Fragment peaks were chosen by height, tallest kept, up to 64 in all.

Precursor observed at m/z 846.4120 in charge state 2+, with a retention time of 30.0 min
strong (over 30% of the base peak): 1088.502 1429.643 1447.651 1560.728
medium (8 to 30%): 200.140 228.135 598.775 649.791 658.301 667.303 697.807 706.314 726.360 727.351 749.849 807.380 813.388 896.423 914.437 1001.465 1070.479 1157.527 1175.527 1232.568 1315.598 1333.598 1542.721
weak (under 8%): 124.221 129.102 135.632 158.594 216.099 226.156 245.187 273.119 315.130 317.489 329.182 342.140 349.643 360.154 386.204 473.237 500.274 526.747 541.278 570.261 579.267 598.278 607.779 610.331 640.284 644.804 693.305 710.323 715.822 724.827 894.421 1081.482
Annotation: 245.187: y2; 226.156: b2; 541.278: b6; 726.360: b9; 813.388: b10; 914.437: b11; 1001.465: b12; 1088.502: b13; 1175.527: b14; 1232.568: b15; 1333.598: b16; 667.303: b16++; 1447.651: b17; 1560.728: b18; 500.274: y5-NH3; 896.423: b11-H2O; 1070.479: b13-H2O; 1157.527: b14-H2O; 579.267: b14-H2O++; 607.779: b15-H2O++; 1315.598: b16-H2O; 658.301: b16-H2O++; 1429.643: b17-H2O; 715.822: b17-NH3++; 1542.721: b18-H2O; 200.140: internal-NL-CO; 216.099: internal-TN; 228.135: internal-NL; 273.119: internal-GTN; 329.182: internal-TNL; 360.154: internal-SGTN; 386.204: internal-GTNL
Best hit: KPNGGSGGASTSSSGTNLL
Est. probability: 0.99
Next best: nothing close
Chemical formula: C67H114N22O29 | Monoisotopic mass: 1690.8122 Da | Precursor error: -1.6 ppm | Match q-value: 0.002 | Species: Homo sapiens | Precursor neutral mass: 1690.809 Da | Residues the ladder does not order: K1-P2, N3-S6, G7-A9

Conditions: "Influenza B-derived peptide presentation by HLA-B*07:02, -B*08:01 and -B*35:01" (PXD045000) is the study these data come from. Sample species: Homo sapiens. Sample details: strain: C1R.B*07:02; material: B-lymphoblastoid cells; genotype: transfected with HLA-B*07:02; treatment: uninfected; extract: HLA class I peptides immunopurified with W6/32 antibody; fraction: pool 2. A protease was not used on the sample before the peptides were measured. Instrument | Q Exactive.